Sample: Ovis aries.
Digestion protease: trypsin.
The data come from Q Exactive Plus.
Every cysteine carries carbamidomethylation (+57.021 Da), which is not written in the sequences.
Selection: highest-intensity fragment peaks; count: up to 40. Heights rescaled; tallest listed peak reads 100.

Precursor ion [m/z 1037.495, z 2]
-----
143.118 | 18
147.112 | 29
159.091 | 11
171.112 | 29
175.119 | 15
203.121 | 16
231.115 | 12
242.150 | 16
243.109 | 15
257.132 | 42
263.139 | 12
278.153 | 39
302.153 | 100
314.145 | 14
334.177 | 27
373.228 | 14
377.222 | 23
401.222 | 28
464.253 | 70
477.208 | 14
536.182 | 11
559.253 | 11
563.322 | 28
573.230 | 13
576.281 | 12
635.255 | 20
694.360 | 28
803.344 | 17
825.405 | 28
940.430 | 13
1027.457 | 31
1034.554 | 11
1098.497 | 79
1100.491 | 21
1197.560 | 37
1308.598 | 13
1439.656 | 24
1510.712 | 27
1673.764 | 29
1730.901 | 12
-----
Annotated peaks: {"y1": 147.11, "y2": 278.15, "y3": 377.22, "y4": 464.25, "y5": 563.32, "y6": 694.36, "y7": 825.41, "y8": 940.43, "y9": 1027.46, "y10": 1098.50, "y11": 1197.56, "y13": 1439.66, "y14": 1510.71, "y15": 1673.76, "b2": 171.11, "b3": 302.15, "b4": 401.22, "y12-NH3": 1308.60, "a2": 143.12, "a4": 373.23, "int. MV-CO": 203.12, "int. MV": 231.12, "int. NQ": 243.11, "int. VY": 263.14, "int. ANQ": 314.15, "int. VYA": 334.18, "int. YANQ": 477.21}
Top candidate: GLMVYANQVASDMMVSVMK (confidence 99%)
Calculated mass: 2072.9767 Da; Explained intensity: 79%; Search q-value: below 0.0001; From protein: Uncharacterized protein (JEQ12_019975, A0A6P3TAY9); Species: Ovis aries; Measured neutral mass: 2072.975 Da; Order taken from the database: G1-L2, N7-Q8